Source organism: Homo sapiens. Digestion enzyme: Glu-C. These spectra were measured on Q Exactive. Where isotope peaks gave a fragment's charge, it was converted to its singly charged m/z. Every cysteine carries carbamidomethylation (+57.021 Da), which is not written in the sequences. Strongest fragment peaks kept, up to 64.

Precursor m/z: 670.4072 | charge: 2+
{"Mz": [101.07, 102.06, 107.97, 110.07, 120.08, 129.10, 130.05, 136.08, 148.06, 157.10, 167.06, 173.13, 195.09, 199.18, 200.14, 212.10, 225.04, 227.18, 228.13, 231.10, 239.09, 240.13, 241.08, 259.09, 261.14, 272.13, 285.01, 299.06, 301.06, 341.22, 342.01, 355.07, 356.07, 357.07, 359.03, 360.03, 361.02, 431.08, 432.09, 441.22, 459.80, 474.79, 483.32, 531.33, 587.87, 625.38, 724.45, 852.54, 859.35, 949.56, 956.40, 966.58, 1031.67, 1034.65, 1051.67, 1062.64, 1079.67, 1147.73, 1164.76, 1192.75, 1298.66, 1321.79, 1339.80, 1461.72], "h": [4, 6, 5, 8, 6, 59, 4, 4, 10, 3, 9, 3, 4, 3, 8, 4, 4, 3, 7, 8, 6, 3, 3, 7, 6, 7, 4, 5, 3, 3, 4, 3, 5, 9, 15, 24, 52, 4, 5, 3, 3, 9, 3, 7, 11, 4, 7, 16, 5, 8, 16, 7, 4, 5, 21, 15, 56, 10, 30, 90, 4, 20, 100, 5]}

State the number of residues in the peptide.
Residue count: 12.

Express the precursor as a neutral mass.
Computed: 1338.800 Da. Method: (m/z − 1.00728) × 2.

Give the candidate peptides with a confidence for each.
GSPRVKVKNLIE
Confidence in the match: 99%
Other candidates: none

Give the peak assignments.
immonium E (102.06), y1-H2O (130.05), y1 (148.06), y2 (261.14), internal NLI (341.22), b9-H2O++ (474.79), b10-H2O++ (531.33), b11-H2O++ (587.87), b6 (625.38), b7 (724.45), b8 (852.54), b9-NH3 (949.56), b9 (966.58), a10 (1051.67), b10-NH3 (1062.64), b10 (1079.67), a11 (1164.76), b11 (1192.75), precursor (1339.80)

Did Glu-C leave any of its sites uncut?
No missed sites.

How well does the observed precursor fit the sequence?
Calc. m/z 670.4064, error +1.1 ppm.

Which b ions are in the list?
b6, b7, b8, b9, b10 and b11.

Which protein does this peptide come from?
Trifunctional purine biosynthetic protein adenosine-3 (GART, P22102), residues 772 to 783.